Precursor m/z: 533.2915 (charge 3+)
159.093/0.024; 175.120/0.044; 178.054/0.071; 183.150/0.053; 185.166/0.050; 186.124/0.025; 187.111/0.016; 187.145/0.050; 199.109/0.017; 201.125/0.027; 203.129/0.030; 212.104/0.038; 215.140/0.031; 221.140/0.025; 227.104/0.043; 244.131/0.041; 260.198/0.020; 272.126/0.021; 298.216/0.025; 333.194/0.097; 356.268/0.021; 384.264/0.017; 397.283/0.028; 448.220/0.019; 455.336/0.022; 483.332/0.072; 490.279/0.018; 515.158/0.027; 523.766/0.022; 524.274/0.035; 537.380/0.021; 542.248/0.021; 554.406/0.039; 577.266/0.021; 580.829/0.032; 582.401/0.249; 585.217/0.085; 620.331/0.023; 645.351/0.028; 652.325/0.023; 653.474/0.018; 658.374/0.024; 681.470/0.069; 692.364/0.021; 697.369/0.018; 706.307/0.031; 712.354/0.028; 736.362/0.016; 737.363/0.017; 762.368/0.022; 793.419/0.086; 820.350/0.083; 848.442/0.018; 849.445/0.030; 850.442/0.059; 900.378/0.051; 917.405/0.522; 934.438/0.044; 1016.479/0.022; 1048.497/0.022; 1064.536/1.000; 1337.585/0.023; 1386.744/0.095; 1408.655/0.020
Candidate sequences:
1. K(+57.02)VVVVVPNEEDWK	45%
2. (+57.02)-KVVVVVPNEEDWK	40%
Positional isomers that this scan does not fully resolve.
Source protein: Heterogeneous nuclear ribonucleoprotein U-like protein 2 (HNRNPUL2, Q1KMD3) | Position in protein: 558-570 | Protein's organism: Homo sapiens | Precursor neutral mass: 1596.853 Da
Identified fragments for the first candidate: W immonium at 159.093 | VVV internal at 298.216 | y2 at 333.194 | a3 at 356.268 | b3 at 384.264 | VVVV internal at 397.283 | y3 at 448.220 | a4 at 455.336 | b4 at 483.332 | a5 at 554.406 | y4 at 577.266 | b5 at 582.401 | PNEED internal at 585.217 | a6 at 653.474 | b6 at 681.470 | y5 at 706.307 | y6 at 820.350 | y7-NH3 at 900.378 | y7 at 917.405 | y8 at 1016.479

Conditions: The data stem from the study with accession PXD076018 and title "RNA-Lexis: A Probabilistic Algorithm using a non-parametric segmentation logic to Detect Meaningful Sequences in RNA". Sample origin: Homo sapiens. Digestion of the proteins employed trypsin. Spectra from Orbitrap Exploris 480. These are deconvoluted peaks, so an ion of higher charge, the precursor included, can appear at its 1+ m/z.